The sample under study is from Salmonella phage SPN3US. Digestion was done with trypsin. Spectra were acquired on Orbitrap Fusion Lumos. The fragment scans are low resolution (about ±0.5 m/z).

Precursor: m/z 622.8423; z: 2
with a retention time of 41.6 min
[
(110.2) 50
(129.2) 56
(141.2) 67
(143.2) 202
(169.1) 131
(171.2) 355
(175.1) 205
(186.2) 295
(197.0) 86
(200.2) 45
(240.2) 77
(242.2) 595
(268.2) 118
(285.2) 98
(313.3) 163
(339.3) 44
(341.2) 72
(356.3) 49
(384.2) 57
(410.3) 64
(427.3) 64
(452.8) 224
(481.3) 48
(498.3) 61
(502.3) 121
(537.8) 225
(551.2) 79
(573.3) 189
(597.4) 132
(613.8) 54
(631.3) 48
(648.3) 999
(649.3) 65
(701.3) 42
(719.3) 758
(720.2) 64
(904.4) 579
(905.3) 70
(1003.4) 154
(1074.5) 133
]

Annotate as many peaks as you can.
175.1	y(1) +R
551.2	y(5)
648.3	y(6) +P
719.3	y(7) +A
904.4	y(8) +K[Carbamidomethyl]
452.8	y(8)++
1003.4	y(9) +V
502.3	y(9)++
1074.5	y(10) +A
537.8	y(10)++
573.3	y(11)++ +A
171.2	b(2) +VA
242.2	b(3) +A
341.2	b(4) +V
597.4	b(6) +K[Carbamidomethyl]A
631.3	y(6)-NH3
701.3	y(7)-H2O
143.2	a(2)
313.3	a(4)
498.3	a(5)
613.8	prec-H2O++
649.3	y(6) isotope
720.2	y(7) isotope
905.3	y(8) isotope

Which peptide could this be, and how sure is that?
{"VAAVK[Carbamidomethyl]APGFGDR": "fairly high"}

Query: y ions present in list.
y1, y5, y6, y7, y8, y9, y10 and y11.

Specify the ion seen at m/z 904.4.
m/z 904.4 corresponds to y(8), i.e. the last 8 residues (KAPGFGDR), charge 1+.